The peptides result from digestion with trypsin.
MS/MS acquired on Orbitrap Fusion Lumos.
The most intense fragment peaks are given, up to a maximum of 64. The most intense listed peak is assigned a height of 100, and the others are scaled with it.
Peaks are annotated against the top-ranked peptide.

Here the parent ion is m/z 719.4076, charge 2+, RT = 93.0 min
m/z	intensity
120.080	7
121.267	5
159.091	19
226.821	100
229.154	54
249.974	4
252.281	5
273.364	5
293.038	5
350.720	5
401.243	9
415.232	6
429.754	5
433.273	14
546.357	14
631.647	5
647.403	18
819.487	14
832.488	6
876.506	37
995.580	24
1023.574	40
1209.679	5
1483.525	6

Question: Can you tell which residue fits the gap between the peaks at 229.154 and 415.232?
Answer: gap=186.078; residue=tryptophan (W); residue mass=186.079

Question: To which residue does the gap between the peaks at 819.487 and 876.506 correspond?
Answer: A difference of 57.019 is observed; it matches glycine (G), residue mass 57.021.

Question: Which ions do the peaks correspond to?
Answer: 229.154 y2, 1023.574 b7, 876.506 b6, 995.580 a7, 159.091 imm W, 647.403 b3, 546.357 b2, 433.273 b1, 819.487 b5, 120.080 imm F, 415.232 y3

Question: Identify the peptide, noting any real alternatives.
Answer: [+304.2071]-QLTATGFWPL
ID confidence: 99%